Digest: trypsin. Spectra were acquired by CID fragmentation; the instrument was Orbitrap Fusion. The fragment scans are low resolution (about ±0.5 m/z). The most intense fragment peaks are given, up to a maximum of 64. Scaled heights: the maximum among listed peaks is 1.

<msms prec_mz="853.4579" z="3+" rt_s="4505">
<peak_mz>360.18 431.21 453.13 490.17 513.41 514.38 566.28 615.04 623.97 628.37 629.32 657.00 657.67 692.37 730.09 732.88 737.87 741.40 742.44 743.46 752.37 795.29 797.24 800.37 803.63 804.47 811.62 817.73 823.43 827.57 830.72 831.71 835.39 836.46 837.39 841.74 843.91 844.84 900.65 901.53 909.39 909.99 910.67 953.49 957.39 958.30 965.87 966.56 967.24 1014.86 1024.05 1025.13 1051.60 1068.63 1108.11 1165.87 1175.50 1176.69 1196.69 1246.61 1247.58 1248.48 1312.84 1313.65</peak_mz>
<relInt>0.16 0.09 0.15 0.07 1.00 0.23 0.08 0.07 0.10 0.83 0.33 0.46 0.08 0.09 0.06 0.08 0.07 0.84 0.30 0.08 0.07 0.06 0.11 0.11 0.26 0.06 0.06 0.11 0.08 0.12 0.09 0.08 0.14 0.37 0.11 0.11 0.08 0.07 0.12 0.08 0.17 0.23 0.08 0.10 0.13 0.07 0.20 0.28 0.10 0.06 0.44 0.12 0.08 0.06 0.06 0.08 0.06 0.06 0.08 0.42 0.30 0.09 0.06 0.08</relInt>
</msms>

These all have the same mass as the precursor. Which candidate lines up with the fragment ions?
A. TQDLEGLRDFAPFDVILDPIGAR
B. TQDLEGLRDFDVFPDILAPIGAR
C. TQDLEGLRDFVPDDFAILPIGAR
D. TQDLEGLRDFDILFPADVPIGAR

Best fit: A
Matches (b and y ions) = 17 for A, 8 for B, 11 for C and 7 for D.

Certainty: 99%
Fragment matches:
y5	513.41
y5 isotope	514.38
b11++	623.97
y6	628.37
y6 isotope	629.32
y12++	657.00
y13++	692.37
y7	741.40
y7 isotope	742.44
b14++	803.63
y15++	823.43
b15-H2O++	843.91
b16-H2O++	900.65
b16++	909.39
y9	953.49
b17++	965.87
y10	1068.63
b10	1175.50
b11	1246.61
b11 isotope	1247.58
y12	1312.84